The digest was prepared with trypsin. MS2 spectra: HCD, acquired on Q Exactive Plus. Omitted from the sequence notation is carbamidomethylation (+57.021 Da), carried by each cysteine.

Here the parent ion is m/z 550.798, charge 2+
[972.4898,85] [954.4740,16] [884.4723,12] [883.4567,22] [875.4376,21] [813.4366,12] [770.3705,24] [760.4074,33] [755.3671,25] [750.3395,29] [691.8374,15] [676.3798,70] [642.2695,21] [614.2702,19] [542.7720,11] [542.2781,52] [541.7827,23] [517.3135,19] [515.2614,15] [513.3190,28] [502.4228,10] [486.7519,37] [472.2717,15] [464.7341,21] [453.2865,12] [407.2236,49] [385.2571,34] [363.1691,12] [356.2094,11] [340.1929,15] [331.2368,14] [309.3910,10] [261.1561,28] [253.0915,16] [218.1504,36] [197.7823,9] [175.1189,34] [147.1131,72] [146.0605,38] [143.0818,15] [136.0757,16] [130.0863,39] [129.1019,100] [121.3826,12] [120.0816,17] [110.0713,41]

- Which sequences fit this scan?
    KPDGWWIAK - near certain

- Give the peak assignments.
  129.1019 [y(1)-H2O]; 130.0863 [y(1)-NH3]; 147.1131 [y(1)]; 218.1504 [y(2)]; 331.2368 [y(3)]; 486.7519 [y(8)^2]; 517.3135 [y(4)]; 541.7827 [p-H2O^2]; 542.2781 [p-NH3^2]; 642.2695 [int PDGWW]; 760.4074 [y(6)]; 770.3705 [b(6)]; 875.4376 [y(7)]; 883.4567 [b(7)]; 954.4740 [b(8)]; 972.4898 [y(8)]